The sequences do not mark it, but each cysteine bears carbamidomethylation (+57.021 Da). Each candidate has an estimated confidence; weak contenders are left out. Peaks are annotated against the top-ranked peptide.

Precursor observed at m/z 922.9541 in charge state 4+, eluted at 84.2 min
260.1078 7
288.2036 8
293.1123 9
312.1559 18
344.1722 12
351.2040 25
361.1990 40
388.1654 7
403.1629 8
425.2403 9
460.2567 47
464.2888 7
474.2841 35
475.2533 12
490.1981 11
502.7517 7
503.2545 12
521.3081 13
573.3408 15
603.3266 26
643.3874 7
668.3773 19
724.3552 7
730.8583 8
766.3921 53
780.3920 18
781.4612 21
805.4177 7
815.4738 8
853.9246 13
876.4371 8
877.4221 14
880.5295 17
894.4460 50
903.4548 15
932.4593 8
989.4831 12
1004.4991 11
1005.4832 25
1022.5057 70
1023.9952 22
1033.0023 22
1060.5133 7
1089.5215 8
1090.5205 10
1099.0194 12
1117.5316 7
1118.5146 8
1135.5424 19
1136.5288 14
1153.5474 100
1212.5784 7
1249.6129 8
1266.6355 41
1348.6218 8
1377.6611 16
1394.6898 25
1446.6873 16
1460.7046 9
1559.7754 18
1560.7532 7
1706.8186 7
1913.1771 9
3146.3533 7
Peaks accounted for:
ion	m/z
y(2) +WR	361.20
y(3) +I	474.28
y(4) +E	603.33
y(5) +Y	766.39
y(6) +Q	894.45
y(7) +Q	1022.51
y(8) +M	1153.55
y(9) +L	1266.64
y(10) +Q	1394.69
b(4)	475.25
b(9)	1135.54
b(12) +PDV	1446.69
b(13) +L	1559.78
b(13)^2	780.39
b(14)^2 +F	853.92
b(15)^2 +V	903.45
b(17)^2 +GD	989.48
b(18)^2 +S	1033.00
b(24)^3	932.46
y(2)-NH3	344.17
y(6)-H2O	876.44
y(6)-NH3	877.42
y(7)-H2O	1004.50
y(7)-NH3	1005.48
y(7)-H2O^2	502.75
y(8)-NH3	1136.53
y(9)-NH3	1249.61
y(10)-NH3	1377.66
b(9)-H2O	1117.53
b(9)-NH3	1118.51
b(18)-H2O^2	1024.00
b(19)-H2O^2	1089.52
internal MQ	260.11
internal YE	293.11
internal PDV	312.16
internal MQQ	388.17
internal PDVL	425.24
Matches: {"FVLDCKDKEPDVLFVGDSMVQLMQQYEIWR": "99%"}
Modifications: only the fixed ones
Formula: C166H254N40O49S3
Bond coverage: 17 of 29
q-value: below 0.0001
Source protein: Platelet-activating factor acetylhydrolase IB subunit alpha2 (PAFAH1B2, P68402)
Taxon: Homo sapiens
Order not shown by the fragments: F1-D4, C5-E9, P10-V12, G16-D17, M19-V20, W29-R30

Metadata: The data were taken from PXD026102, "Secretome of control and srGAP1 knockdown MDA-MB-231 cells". Derived from Homo sapiens. Experimental condition: strain: MDA-MB-231; material: conditioned medium (secretome); health: breast cancer; time: 48 h conditioning. Enzyme used for proteolysis: trypsin. Instrument: Q Exactive HF.